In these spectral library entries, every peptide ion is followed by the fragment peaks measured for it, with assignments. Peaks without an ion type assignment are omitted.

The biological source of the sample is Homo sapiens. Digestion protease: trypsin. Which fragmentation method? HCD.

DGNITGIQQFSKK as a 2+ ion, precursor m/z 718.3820
1149.655 = 8% (y10)
1036.579 = 100% (y9)
1019.557 = 5% (y9-17)
935.533 = 54% (y8)
878.516 = 9% (y7)
765.429 = 17% (y6)
748.404 = 8% (y6-17)
747.414 = 2% (y6-18)
709.871 = 9% (precursor-17^2)
709.376 = 5% (precursor-18^2)
660.869 = 7% (y12^2)
654.315 = 5% (b7-17)
637.368 = 8% (y5)
632.359 = 4% (y11^2)
620.339 = 4% (y5-17)
575.336 = 4% (y10^2)
558.253 = 4% (b6)
541.227 = 4% (b6-17)
540.245 = 2% (b6-18)
518.792 = 10% (y9^2)
509.309 = 8% (y4)
501.231 = 5% (b5)
484.205 = 7% (b5-17)
483.219 = 4% (b5-18)
400.182 = 10% (b4)
372.186 = 12% (a4)
362.240 = 9% (y3)
287.099 = 76% (b3)
275.208 = 4% (y2)
269.087 = 9% (b3-18)
259.104 = 6% (a3)
257.125 = 4% (int. QQ)
216.135 = 4% (int. SK)
215.140 = 3% (int. IT)
173.055 = 10% (b2)
172.072 = 4% (int. GN)
147.113 = 7% (y1)
145.061 = 4% (a2)
130.086 = 5% (y1-17)
129.102 = 13% (y1-18)
120.081 = 2% (immonium F)
Confidence: confident

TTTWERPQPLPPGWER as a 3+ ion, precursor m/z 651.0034
1000.491 = 17% (b8)
951.504 = 8% (y8)
925.474 = 8% (y15^2)
875.454 = 69% (y14^2 isotope)
874.954 = 53% (y14^2)
854.443 = 8% (y7)
824.427 = 28% (b14^2)
741.371 = 100% (y6)
731.386 = 16% (b13^2)
724.346 = 10% (y6-17)
723.361 = 11% (y6-18)
667.365 = 10% (y11^2 isotope)
666.861 = 9% (y11^2)
644.316 = 45% (y5)
547.264 = 9% (y4)
500.747 = 10% (b8^2)
371.189 = 38% (y6^2)
322.658 = 15% (y5^2)
286.140 = 13% (b3-18)
226.121 = 16% (int. PQ)
203.104 = 25% (b2)
185.093 = 29% (b2-18)
175.120 = 48% (y1)
175.108 = 27% (a2)
159.091 = 13% (immonium W)
101.072 = 18% (immonium Q)
Confidence: confident

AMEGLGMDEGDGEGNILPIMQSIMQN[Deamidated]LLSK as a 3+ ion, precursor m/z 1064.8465
1503.809 = 32% (y13)
1463.561 = 11% (b15)
1162.637 = 8% (y10)
1145.608 = 9% (y10-17)
1034.567 = 30% (y9)
947.537 = 17% (y8)
834.448 = 38% (y7)
752.408 = 10% (y13^2)
703.406 = 15% (y6)
690.301 = 11% (b7)
686.380 = 31% (y6-17)
685.394 = 12% (y6-18)
672.289 = 9% (b7-18)
670.361 = 7% (int. PIMQSI)
575.345 = 58% (y5)
559.260 = 6% (b6)
541.249 = 10% (b6-18)
502.239 = 13% (b5)
460.317 = 43% (y4)
409.213 = 7% (y7-17^2)
389.151 = 8% (b4)
347.232 = 77% (y3)
342.186 = 18% (int. PIM)
318.114 = 8% (int. MEG)
260.109 = 21% (int. MQ)
234.147 = 100% (y2)
216.136 = 19% (y2-18)
211.146 = 64% (int. LP)
203.086 = 16% (b2)
201.125 = 10% (int. SI)
187.073 = 10% (int. EG)
183.151 = 72% (int. LP-28)
175.092 = 16% (a2)
147.114 = 35% (y1)
130.088 = 22% (y1-17)
129.103 = 33% (y1-18)
Confidence: confident

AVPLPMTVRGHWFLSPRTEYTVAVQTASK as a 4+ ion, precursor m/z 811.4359
1024.876 = 41% (y27^3)
992.533 = 5% (y26^3)
954.838 = 100% (y25^3)
922.481 = 4% (y24^3)
879.132 = 9% (y23^3 isotope)
878.800 = 4% (y23^3)
875.970 = 5% (y16^2)
819.428 = 3% (y15^2)
769.410 = 17% (y27^4 2nd isotope)
769.160 = 19% (y27^4 isotope)
768.912 = 8% (y27^4)
704.392 = 3% (y7)
633.358 = 2% (y6)
534.290 = 3% (y5)
406.230 = 4% (y4)
305.183 = 3% (y3)
268.167 = 7% (b3)
234.145 = 7% (y2)
171.113 = 10% (b2)
147.113 = 3% (y1)
143.118 = 26% (a2)
136.076 = 3% (immonium Y)
129.103 = 5% (y1-18)
120.081 = 3% (immonium F)
Confidence: confident

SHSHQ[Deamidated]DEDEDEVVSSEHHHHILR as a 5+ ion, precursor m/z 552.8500
1310.442 = 18% (b11)
1181.410 = 13% (b10)
1066.365 = 7% (b9)
937.340 = 8% (b8)
822.301 = 14% (b7)
812.461 = 37% (y6)
725.890 = 9% (y12^2)
705.262 = 24% (b12^2)
693.262 = 6% (b6)
676.349 = 66% (y11^2)
675.403 = 49% (y5)
655.726 = 100% (b11^2)
646.725 = 6% (b11-18^2)
626.819 = 89% (y10^2)
591.205 = 52% (b10^2)
583.306 = 7% (y9^2)
578.234 = 23% (b5)
538.349 = 45% (y4)
489.148 = 5% (int. Q[Deamidated]DED)
475.267 = 6% (y7^2)
469.168 = 8% (b8^2)
449.189 = 8% (b4)
431.181 = 7% (b4-18)
401.288 = 23% (y3)
360.103 = 5% (int. DED)
344.146 = 5% (int. DEV)
288.204 = 15% (y2)
275.126 = 7% (int. HH)
245.077 = 50% (int. Q[Deamidated]D)
229.119 = 4% (int. EV)
225.098 = 47% (b2)
217.082 = 4% (int. SE)
207.087 = 4% (b2-18)
201.124 = 4% (int. EV-28)
199.072 = 4% (int. SE-18)
197.105 = 4% (a2)
187.109 = 5% (int. VS)
175.119 = 27% (y1)
110.071 = 20% (immonium H)
Confidence: probable